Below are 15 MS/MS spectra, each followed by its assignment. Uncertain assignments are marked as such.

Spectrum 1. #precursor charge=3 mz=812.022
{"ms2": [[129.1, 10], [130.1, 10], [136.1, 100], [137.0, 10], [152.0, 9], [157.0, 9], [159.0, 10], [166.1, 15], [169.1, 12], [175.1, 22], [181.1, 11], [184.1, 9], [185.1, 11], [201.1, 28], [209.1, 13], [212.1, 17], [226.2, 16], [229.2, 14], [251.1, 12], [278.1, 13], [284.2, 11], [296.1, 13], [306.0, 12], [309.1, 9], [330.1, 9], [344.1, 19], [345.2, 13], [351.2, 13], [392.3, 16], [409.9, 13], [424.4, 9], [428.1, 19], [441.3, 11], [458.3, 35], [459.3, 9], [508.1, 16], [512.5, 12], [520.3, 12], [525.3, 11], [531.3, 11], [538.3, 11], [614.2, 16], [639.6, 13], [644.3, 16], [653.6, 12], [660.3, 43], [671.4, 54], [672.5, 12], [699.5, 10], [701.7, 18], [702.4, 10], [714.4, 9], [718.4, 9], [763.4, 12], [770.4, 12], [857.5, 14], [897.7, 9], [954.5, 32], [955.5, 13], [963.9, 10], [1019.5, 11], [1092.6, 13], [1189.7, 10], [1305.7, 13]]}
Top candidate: ES(ph)PAGTPNPTPPSS(ph)PSVGGVPWR [0.45]; alternatively ESPAGT(ph)PNPTPPSS(ph)PSVGGVPWR [0.20]; alternatively ESPAGTPNPT(ph)PPSS(ph)PSVGGVPWR [0.20]
The site of the modification is ambiguous.
Peak annotations (first sequence):
imm W	159.0
y1	175.1
y2++	181.1
b3-H3PO4	296.1
y3-NH3	441.3
y3	458.3
y3 iso1	459.3
y10-H3PO4++	512.5
b6-H3PO4	525.3
y12++	653.6
y6	671.4
y6 iso1	672.5
y13++	701.7
y7	770.4
y8	857.5
y9	954.5
y9 iso1	955.5
y12	1305.7

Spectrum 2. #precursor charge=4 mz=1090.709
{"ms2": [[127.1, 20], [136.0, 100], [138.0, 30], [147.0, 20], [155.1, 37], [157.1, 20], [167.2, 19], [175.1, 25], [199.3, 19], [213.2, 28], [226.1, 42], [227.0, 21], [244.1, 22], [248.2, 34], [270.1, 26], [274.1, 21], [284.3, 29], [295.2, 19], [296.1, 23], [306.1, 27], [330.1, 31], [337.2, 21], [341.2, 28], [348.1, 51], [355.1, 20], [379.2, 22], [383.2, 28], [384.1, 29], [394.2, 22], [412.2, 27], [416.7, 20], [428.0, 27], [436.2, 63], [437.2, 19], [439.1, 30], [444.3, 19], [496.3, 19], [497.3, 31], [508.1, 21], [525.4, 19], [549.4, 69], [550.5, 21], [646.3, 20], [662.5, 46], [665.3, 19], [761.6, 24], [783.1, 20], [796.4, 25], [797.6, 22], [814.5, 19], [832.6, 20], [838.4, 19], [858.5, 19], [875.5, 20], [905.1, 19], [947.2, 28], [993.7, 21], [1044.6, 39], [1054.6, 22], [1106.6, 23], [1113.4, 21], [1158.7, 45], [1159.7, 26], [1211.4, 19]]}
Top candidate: none found

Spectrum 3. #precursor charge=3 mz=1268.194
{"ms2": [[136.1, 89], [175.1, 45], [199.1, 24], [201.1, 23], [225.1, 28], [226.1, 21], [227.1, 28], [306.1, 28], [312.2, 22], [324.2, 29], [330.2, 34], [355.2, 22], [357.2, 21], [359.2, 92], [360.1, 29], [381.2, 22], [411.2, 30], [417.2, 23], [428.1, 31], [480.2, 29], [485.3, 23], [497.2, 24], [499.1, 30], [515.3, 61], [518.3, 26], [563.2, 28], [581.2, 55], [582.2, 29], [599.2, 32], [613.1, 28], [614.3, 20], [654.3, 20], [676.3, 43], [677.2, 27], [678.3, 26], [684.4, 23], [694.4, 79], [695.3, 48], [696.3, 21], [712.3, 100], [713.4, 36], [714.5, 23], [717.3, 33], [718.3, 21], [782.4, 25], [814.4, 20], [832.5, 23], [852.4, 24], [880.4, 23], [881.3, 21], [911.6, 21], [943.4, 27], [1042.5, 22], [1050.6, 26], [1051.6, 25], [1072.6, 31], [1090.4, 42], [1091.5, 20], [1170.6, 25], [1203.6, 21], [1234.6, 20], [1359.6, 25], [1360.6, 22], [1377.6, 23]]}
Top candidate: no confident match

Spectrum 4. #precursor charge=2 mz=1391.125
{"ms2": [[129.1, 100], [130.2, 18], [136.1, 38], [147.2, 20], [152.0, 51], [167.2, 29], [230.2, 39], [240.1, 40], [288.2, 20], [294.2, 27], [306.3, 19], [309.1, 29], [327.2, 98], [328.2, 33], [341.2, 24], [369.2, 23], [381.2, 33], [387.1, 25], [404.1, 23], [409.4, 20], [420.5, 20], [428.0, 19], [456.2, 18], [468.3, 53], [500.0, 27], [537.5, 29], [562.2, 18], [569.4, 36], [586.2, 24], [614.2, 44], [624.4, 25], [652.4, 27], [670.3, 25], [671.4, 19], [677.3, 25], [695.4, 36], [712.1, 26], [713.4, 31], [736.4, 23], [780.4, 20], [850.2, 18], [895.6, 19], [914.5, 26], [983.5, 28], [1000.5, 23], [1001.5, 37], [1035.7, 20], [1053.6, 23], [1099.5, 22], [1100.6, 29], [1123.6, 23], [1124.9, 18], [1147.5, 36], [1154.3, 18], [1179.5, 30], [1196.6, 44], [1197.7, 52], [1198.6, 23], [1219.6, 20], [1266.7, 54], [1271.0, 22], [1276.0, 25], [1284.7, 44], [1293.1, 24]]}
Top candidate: no peptide assigned

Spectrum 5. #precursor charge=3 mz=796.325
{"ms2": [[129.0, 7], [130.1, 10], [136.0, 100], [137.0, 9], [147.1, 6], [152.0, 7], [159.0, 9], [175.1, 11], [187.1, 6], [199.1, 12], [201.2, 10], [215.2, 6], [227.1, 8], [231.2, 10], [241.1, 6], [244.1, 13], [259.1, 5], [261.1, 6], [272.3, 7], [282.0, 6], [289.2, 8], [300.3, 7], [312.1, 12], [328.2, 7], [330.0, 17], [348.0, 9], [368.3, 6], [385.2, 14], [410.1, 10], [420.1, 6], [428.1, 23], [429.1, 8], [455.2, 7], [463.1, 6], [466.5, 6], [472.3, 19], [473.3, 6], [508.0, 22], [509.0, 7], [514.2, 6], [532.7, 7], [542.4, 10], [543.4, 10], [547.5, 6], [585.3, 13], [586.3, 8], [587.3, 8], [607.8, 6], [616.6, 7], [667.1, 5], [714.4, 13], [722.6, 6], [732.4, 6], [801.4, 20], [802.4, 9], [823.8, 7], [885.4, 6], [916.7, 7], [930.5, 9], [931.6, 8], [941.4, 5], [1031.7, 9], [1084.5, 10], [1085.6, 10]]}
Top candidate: S(ph)TEES(ph)LSEDAFTESELSPIR [0.25]; alternatively S(ph)TEESLS(ph)EDAFTESELSPIR [0.25]; alternatively ST(ph)EESLS(ph)EDAFTESELSPIR [0.20]; alternatively ST(ph)EES(ph)LSEDAFTESELSPIR [0.15]
The site of the modification is ambiguous.
Peak annotations (first sequence):
y1	175.1
y3-NH3	368.3
y3	385.2
y4	472.3
y4 iso1	473.3
y5	585.3
y6	714.4
y7	801.4
y7 iso1	802.4
y8	930.5

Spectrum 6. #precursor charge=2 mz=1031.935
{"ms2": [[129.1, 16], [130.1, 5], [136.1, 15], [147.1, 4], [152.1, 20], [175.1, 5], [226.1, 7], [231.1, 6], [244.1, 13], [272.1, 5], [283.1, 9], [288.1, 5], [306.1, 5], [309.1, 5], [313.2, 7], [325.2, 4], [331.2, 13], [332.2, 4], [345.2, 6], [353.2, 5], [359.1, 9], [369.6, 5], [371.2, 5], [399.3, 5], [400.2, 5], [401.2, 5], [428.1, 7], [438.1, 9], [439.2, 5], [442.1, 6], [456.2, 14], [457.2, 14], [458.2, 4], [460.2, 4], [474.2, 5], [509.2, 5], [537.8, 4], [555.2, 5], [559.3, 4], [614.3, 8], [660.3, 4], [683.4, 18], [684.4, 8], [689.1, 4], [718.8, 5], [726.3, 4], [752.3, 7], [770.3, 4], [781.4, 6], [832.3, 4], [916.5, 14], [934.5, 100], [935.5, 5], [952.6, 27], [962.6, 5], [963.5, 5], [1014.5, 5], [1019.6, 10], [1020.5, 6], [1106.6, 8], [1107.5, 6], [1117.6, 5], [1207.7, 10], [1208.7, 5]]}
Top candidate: DKTESVTSGPLS(ph)PEGS(ph)PSK [0.75]; alternatively DKTESVTS(ph)GPLSPEGS(ph)PSK [0.10]; alternatively DKTESVT(ph)SGPLSPEGS(ph)PSK [0.10]
The site of the modification is ambiguous.
Peak annotations (first sequence):
y1-H2O	129.1
y1	147.1
b2-H2O	226.1
b2	244.1
y3-H2O	313.2
y3	331.2
b3	345.2
b4-H2O	456.2
b4-NH3 or y5-H3PO4	457.2
b4	474.2
y5	555.2
y11-H3PO4++	559.3
b6	660.3
y7-H3PO4	683.4
y7	781.4
y11-H3PO4	1117.6

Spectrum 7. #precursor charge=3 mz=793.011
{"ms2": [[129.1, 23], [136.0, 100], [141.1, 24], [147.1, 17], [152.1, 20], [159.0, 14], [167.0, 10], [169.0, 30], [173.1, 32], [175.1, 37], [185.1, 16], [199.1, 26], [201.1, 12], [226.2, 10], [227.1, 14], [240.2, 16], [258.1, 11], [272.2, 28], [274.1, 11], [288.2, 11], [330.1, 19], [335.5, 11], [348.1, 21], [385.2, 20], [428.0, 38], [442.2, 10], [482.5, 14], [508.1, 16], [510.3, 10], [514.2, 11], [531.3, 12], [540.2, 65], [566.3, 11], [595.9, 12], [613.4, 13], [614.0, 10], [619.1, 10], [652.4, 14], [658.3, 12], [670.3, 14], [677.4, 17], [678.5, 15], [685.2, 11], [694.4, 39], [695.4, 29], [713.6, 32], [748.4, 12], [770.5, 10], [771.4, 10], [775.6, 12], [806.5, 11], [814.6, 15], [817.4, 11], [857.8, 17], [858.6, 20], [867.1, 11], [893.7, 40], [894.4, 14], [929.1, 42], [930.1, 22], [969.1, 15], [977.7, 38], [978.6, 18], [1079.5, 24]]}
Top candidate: no reliable match

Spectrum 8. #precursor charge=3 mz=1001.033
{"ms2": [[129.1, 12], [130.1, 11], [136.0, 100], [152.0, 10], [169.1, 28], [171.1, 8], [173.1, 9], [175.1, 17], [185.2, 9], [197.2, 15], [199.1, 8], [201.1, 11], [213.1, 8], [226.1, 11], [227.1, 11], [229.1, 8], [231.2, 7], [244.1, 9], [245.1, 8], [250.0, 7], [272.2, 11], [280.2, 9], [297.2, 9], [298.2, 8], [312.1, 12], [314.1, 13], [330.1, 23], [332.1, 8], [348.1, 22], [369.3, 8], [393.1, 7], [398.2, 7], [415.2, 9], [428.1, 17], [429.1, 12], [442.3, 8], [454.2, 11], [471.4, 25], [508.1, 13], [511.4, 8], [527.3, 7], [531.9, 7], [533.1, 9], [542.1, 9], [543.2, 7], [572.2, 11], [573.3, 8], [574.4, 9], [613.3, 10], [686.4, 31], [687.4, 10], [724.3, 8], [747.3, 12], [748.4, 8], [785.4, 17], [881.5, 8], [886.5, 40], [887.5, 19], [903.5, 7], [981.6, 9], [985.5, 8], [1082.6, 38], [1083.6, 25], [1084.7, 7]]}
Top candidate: no peptide assigned

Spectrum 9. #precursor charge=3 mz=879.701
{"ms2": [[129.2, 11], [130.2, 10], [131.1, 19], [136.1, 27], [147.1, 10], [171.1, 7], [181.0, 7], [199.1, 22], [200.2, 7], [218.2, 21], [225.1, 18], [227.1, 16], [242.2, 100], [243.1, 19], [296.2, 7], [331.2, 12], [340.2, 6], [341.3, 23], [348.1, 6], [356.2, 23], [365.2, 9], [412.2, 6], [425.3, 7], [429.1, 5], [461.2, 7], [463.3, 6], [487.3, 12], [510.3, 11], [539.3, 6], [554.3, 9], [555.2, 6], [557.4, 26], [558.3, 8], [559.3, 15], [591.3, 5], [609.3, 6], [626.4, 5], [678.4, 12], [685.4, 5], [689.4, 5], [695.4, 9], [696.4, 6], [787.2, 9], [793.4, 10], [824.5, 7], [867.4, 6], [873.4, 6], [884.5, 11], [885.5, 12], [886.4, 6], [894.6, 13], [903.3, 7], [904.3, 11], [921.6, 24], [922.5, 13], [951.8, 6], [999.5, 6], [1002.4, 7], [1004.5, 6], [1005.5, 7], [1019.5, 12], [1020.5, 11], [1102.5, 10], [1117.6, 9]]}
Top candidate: LQVPTPEEMSNLT(ph)PES(ph)S(ph)PELAK [0.65]; alternatively LQVPTPEEMS(ph)NLTPES(ph)S(ph)PELAK [0.20]; alternatively LQVPT(ph)PEEMSNLTPES(ph)S(ph)PELAK [0.10]
The site of the modification is ambiguous.
Peak annotations (first sequence):
y1-H2O	129.2
y1	147.1
y2	218.2
b2-NH3	225.1
b2	242.2
y3	331.2
b3	341.3
y9-H3PO4++	510.3
y5	557.4
y5 iso1	558.3
y9++	559.3
y6-H3PO4	626.4
y7-H3PO4	793.4
y7-H2O	873.4
b8	894.6
y8-H2O	1002.4
y9-H3PO4	1019.5
y8	1020.5
y9	1117.6

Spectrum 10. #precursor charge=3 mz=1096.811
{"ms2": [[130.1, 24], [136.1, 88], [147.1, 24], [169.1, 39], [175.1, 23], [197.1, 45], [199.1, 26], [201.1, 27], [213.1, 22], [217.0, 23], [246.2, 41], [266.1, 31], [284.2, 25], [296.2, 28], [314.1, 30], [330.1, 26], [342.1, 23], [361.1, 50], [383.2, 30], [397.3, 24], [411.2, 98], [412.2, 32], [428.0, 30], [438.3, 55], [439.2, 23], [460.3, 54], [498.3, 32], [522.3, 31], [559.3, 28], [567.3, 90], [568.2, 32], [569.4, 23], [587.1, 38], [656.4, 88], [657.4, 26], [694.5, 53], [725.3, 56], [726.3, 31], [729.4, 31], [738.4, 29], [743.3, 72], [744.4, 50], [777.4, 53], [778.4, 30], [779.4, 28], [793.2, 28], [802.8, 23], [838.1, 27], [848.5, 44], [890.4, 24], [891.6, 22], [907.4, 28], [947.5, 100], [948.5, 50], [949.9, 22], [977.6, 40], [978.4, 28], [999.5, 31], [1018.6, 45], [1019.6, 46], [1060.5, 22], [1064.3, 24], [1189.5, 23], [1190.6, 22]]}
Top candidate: no reliable match

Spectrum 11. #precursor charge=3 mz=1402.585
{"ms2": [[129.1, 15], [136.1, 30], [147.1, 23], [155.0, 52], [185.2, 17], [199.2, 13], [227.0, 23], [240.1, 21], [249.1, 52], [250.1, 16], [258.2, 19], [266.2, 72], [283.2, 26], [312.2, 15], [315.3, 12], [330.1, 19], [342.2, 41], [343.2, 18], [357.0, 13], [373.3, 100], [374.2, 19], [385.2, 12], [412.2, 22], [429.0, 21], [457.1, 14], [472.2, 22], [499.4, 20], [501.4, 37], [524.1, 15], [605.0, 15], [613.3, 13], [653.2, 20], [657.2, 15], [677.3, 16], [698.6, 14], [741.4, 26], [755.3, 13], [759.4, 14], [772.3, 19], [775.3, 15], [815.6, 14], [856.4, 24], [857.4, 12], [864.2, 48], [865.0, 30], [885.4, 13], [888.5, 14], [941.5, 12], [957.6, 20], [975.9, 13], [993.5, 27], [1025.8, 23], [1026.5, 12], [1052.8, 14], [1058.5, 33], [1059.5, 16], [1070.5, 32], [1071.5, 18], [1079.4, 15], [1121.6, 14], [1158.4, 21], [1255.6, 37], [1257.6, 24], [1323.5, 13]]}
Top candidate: HQPGQESTQQSDVTEDGESPEDPSGTEGQLS(ph)EEEKPEK [0.45]; alternatively HQPGQESTQQSDVTEDGES(ph)PEDPSGTEGQLSEEEKPEK [0.20]; alternatively HQPGQESTQQSDVTEDGESPEDPS(ph)GTEGQLSEEEKPEK [0.10]; alternatively HQPGQESTQQSDVTEDGESPEDPSGT(ph)EGQLSEEEKPEK [0.10]
The site of the modification is ambiguous.
Peak annotations (first sequence):
y1-H2O	129.1
y1	147.1
b2-NH3	249.1
y2-H2O	258.2
b2	266.2
y3	373.3
y3 iso1	374.2
y4	501.4
b11++	605.0
b6	677.3
y6-H2O	741.4
y6	759.4
y15-H3PO4++	815.6
y16-H3PO4++ or y15++	864.2
y7	888.5
y8-H3PO4	957.6
b9	993.5
y9-H3PO4	1070.5
y9-H3PO4 iso1	1071.5
b10	1121.6
y11-H3PO4	1255.6
b12	1323.5

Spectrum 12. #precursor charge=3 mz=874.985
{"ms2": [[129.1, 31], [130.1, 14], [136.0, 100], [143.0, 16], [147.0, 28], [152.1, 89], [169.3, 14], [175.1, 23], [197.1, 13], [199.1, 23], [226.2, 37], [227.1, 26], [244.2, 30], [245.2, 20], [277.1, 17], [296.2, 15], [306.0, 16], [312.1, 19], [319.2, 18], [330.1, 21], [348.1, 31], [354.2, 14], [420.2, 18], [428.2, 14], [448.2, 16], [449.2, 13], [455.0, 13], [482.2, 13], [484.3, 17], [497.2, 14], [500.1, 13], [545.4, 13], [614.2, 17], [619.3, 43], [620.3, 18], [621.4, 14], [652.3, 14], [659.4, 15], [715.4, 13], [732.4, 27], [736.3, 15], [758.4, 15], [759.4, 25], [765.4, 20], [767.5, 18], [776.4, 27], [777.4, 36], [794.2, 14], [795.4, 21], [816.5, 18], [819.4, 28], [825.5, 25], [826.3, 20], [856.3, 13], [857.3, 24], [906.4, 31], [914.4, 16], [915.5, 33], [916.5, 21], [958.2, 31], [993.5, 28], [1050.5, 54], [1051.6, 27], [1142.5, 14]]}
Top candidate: ST(ph)PESGES(ph)DKES(ph)VGSSSLGNEGSR [0.15]; alternatively S(ph)T(ph)PESGESDKES(ph)VGSSSLGNEGSR [0.15]; alternatively S(ph)T(ph)PESGES(ph)DKESVGSSSLGNEGSR [0.10]; alternatively ST(ph)PES(ph)GESDKES(ph)VGSSSLGNEGSR [0.10]
The site of the modification is ambiguous.
Peak annotations (first sequence):
y1	175.1
y2-H2O	244.2
y3	319.2
b3-H2O	348.1
y4	448.2
b5-H3PO4	484.3
y10++	497.2
y6	619.3
y6 iso1	620.3
y7-NH3	715.4
y7	732.4
y8	819.4
y9	906.4
y10	993.5
y11	1050.5
y11 iso1	1051.6

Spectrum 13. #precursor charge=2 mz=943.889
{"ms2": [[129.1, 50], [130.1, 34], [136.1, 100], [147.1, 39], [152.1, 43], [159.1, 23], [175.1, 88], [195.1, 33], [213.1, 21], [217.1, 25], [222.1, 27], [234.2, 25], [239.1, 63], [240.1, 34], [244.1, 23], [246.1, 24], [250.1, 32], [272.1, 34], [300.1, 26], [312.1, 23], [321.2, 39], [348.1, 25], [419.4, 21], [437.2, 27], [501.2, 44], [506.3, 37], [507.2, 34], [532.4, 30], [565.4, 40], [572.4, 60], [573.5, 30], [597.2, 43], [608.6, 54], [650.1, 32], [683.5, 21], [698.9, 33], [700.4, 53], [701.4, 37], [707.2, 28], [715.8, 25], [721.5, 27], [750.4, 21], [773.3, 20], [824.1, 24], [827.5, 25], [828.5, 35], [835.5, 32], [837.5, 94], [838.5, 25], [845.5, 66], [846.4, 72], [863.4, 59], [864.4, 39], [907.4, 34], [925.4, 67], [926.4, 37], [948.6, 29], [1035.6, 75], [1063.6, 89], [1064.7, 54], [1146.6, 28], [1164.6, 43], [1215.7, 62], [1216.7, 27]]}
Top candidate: unidentified

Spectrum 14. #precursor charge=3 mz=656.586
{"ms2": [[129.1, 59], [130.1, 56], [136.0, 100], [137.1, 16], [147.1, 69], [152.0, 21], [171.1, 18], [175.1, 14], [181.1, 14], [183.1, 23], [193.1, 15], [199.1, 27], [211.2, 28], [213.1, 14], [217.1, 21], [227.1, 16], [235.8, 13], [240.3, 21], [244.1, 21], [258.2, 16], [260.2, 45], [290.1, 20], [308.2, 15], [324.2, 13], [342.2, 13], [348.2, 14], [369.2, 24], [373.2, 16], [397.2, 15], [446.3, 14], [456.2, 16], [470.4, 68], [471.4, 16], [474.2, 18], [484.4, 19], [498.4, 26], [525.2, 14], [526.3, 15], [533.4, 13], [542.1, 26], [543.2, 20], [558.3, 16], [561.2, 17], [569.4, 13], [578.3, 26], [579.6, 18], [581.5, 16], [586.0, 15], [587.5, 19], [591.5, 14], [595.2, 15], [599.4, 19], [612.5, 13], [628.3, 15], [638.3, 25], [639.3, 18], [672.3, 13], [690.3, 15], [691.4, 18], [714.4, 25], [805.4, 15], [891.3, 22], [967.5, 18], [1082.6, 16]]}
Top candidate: KESESEDS(ph)S(ph)DDEPLIK [0.95]
Peak annotations:
y1-H2O	129.1
y1	147.1
y4++	235.8
b2	258.2
y2	260.2
y3	373.2
b4-H2O	456.2
y4	470.4
y4 iso1	471.4
b4	474.2
y9-H3PO4++ or a5	533.4
b5 or b9-H2O++	561.2
y5	599.4
b6-H2O	672.3
b6	690.3
y6	714.4
b7	805.4

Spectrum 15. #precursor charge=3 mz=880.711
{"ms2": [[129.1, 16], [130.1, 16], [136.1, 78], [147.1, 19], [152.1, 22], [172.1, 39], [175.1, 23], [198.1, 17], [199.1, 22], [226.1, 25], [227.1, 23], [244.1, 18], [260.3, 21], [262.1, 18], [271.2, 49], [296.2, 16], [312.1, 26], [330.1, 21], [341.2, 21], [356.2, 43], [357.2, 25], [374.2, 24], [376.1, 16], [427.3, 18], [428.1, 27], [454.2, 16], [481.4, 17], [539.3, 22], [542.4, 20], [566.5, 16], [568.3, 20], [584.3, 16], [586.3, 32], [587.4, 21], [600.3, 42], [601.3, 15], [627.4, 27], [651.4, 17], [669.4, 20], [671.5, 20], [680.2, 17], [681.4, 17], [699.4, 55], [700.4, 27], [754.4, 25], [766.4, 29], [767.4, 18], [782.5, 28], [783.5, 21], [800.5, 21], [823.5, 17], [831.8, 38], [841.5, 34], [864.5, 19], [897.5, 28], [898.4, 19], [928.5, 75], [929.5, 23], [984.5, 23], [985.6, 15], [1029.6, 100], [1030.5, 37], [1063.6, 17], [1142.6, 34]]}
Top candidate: AFHTEIS(ph)SSENNTLTSSNTYNSR [0.40]; alternatively AFHTEISS(ph)SENNTLTSSNTYNSR [0.30]; alternatively AFHTEISSS(ph)ENNTLTSSNTYNSR [0.20]; alternatively AFHTEISSSENNT(ph)LTSSNTYNSR [0.05]
The site of the modification is ambiguous.
Peak annotations (first sequence):
imm Y	136.1
y1	175.1
y2-H2O	244.1
y2	262.1
b3	356.2
y4	539.3
b5-H2O	568.3
b5	586.3
b6 or b12++	699.4
y6	754.4
y7	841.5
y8	928.5
y8 iso1	929.5
y9	1029.6
y9 iso1	1030.5
y10	1142.6

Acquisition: The sample was sourced from Mus musculus. Instrument used: Orbitrap Fusion Lumos. Expect fragment mass errors of up to 0.5 m/z.